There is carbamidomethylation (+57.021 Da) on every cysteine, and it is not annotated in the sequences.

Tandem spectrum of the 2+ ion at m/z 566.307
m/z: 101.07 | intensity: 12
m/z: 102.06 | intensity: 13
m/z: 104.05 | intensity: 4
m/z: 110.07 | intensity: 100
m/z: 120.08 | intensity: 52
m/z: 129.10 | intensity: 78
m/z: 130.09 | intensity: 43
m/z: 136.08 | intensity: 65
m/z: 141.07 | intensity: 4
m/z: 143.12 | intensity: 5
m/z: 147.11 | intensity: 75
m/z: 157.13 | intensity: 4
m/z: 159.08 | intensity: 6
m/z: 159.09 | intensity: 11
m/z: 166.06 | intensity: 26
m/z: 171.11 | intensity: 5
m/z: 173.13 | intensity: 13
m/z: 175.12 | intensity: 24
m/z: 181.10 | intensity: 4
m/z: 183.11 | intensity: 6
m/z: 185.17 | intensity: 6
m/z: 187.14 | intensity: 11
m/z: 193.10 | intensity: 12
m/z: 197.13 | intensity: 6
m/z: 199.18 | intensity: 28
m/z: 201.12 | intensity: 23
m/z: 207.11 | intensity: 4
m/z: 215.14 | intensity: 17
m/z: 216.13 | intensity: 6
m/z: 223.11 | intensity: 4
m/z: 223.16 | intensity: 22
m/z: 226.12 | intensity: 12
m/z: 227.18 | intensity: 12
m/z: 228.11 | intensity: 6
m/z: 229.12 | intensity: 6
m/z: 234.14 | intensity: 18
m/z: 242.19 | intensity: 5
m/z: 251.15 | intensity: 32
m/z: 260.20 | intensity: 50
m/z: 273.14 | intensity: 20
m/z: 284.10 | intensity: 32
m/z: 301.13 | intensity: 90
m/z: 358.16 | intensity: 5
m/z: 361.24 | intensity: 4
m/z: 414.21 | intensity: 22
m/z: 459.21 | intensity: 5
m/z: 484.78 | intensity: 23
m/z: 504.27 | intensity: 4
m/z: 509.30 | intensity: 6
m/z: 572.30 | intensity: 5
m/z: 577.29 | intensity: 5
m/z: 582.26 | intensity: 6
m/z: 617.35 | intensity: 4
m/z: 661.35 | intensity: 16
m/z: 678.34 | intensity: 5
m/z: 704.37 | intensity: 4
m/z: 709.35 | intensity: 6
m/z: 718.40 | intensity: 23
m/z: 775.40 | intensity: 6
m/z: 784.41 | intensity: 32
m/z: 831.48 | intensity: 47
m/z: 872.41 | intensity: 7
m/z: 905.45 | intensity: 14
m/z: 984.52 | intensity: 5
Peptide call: YHLTIEDLK
Certainty: confident, 99%
Chemical formula: C52H82N12O16
Calculated mass: 1130.5972 Da
Matched intensity: 64%
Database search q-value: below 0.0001
Protein: Keratin, type I cytoskeletal 28 (KRT28, Q7Z3Y7)
Organism: Homo sapiens
Ions assigned: 102.06 Imm-E | 110.07 Imm-H | 129.10 y_1-H2O+ | 130.09 y_1-NH3+ | 136.08 Imm-Y | 147.11 y_1+ | 187.14 int LT-CO | 197.13 int LT-H2O | 201.12 int DL-CO | 215.14 int LT | 223.16 int HL-CO | 229.12 int DL | 242.19 y_2-H2O+ | 251.15 int HL | 260.20 y_2+ | 273.14 a_2+ | 301.13 b_2+ | 358.16 int IED | 414.21 b_3+ | 484.78 y_8++ | 504.27 y_4+ | 617.35 y_5+ | 718.40 y_6+ | 831.48 y_7+ | 872.41 b_7+

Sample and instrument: Sample organism: Homo sapiens. Sample conditions: material: tumor tissue; clinical group: adamantinomatous craniopharyngioma. The digest was prepared with trypsin. The fragmentation method was HCD, and the measurements were made on Q Exactive Plus.